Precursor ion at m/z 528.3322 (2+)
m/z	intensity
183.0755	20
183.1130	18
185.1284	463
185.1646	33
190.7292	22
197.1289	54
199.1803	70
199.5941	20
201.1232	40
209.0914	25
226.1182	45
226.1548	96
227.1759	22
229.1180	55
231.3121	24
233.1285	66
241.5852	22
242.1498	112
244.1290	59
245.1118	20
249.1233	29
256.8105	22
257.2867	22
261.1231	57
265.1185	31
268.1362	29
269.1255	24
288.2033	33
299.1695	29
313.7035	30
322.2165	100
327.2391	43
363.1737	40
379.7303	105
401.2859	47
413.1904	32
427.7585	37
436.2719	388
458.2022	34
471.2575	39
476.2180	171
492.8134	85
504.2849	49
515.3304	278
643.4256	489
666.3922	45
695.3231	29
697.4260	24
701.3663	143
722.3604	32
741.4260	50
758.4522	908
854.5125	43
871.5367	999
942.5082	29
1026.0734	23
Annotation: 185.13 (b2), 199.18 (internal-II-CO), 201.12 (internal-ID-CO), 227.18 (internal-II), 229.12 (internal-ID), 244.13 (internal-DK), 288.20 (y2), 313.70 (y5-NH3++), 322.22 (y5++), 379.73 (y6++), 401.29 (y3), 427.76 (y7-NH3++), 436.27 (y7++), 471.26 (internal-IDKN), 492.81 (y8++), 515.33 (y4), 643.43 (y5), 741.43 (y6-NH3), 758.45 (y6), 854.51 (y7-NH3), 871.54 (y7)
Sequence: AIIDKNILR
Reliability: confident, 99%
Elemental formula: C47H86N14O13
Theoretical neutral mass: 1054.6499 Da
Mass error: -0.0 ppm
Intensity explained: 74%
Bonds covered: 7 of 8
From protein: Transcription antitermination protein NusB (nusB, Q8KBS4)
Residues: 79-87
Order not fixed by the main ion series: L8-R9

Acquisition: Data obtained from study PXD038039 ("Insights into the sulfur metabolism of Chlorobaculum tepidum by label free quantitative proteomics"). The sample derives from Chlorobaculum tepidum TLS. The sample: material: extracellular sulfur globules; time: 40 hours post incubation. Digestion was done with trypsin. Fragmentation was done with HCD.